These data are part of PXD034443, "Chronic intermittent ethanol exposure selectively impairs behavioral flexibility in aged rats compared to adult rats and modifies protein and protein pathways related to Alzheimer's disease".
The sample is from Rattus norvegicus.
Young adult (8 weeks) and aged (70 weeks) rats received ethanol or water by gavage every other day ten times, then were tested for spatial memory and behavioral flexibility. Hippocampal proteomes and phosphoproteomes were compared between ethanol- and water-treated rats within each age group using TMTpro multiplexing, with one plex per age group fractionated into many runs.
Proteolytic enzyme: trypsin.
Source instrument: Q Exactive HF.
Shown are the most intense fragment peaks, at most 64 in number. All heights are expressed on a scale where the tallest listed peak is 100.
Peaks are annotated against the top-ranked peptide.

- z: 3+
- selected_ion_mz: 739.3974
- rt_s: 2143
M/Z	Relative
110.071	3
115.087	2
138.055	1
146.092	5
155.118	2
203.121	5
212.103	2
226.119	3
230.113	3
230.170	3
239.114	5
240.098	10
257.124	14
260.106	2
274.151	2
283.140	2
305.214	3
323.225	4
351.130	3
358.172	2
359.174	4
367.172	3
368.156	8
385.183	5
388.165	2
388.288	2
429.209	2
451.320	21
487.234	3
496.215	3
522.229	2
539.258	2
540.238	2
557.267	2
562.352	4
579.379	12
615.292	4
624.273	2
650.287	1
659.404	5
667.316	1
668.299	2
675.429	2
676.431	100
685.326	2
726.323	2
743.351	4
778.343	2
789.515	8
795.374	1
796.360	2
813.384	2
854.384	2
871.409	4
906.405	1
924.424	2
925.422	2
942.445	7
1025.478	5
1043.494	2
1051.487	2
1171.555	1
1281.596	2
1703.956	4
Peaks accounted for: 676.431: y3 | 451.320: y1 | 257.124: int(QQ) | 579.379: y2 | 789.515: y4 | 942.445: b8 | 385.183: int(QQQ) | 1025.478: b9-H2O | 203.121: a2 | 659.404: y3-NH3 | 359.174: b3 | 615.292: b5 | 562.352: y2-NH3 | 743.351: b6 | 871.409: b7 | 487.234: b4 | 305.214: tag ion | 226.119: int(PQ) | 230.113: int(TQ) | 429.209: int(QQAT) | 260.106: int(MQ) | 925.422: b8-NH3 | 358.172: int(TQQ) | 1281.596: b11-H2O | 212.103: int(TQ-H2O) | 726.323: b6-NH3 | 1043.494: b9 | 388.165: int(MQQ) | 854.384: b7-NH3 | 1171.555: b10
Candidate sequences:
1. VMQQQQQATQQQLPQK(tmtpro) (prob. 99%)
PTMs: a TMTpro tag on K16
Elemental formula: C87[13C]7H159N27[15N]2O30S
Monoisotopic mass: 2215.1704 Da
Matched intensity: 72%
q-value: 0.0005
Source protein: Splicing factor 3A subunit 1 (Sf3a1, D3ZQM0)
Location: 116-131
Taxon: Rattus norvegicus